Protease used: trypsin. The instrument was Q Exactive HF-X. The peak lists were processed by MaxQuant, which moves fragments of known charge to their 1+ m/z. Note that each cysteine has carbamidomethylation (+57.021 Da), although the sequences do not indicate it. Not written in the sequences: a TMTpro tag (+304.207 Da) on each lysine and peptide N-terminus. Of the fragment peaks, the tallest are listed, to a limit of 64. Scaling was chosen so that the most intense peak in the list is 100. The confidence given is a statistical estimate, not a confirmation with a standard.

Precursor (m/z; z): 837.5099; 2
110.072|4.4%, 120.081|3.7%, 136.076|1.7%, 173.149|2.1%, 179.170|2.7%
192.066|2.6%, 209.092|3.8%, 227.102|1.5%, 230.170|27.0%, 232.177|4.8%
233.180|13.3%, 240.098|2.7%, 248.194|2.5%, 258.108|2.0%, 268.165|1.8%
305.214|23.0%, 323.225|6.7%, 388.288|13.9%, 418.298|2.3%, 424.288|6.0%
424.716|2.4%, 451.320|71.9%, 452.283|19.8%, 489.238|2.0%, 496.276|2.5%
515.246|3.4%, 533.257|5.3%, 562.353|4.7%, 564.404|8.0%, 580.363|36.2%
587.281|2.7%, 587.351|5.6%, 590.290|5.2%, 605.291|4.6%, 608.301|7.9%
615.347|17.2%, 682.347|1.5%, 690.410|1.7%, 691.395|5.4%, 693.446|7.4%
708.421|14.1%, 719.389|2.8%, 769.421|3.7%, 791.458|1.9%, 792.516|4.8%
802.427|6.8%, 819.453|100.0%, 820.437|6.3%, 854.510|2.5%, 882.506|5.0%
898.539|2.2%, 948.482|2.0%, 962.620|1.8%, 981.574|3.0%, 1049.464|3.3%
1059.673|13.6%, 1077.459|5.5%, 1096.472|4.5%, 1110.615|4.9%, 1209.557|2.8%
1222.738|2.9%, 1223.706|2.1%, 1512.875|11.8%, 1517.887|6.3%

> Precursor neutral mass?
1673.005 Da, which is the difference m/z − 1.00728 multiplied by 2.

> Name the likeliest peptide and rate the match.
FYPGIVEIK
Confidence in the match: 0.99

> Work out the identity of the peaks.
y1 (451.320); cleaved tag (305.214); b1 (452.283); b2 (615.347); y7 (1059.673); y2 (564.404); y3 (693.446); a1 (424.288); a2 (587.351); b5 (882.506); b7 (1110.615); y4 (792.516); imm F (120.081); b4 (769.421); b6 (981.574); y8 (1222.738); int PGIVE (496.276); a5 (854.510); b8 (1223.706); int PGI (268.165); y6 (962.620); imm Y (136.076)

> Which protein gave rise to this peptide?
Uncharacterized protein LOC107326190 (LOC107326190, A0A9F5MTY0), residues 187 to 195.

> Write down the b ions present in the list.
b1, b2, b4, b5, b6, b7 and b8.

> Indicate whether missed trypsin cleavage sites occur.
No missed sites.

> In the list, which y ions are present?
y1, y2, y3, y4, y6, y7 and y8.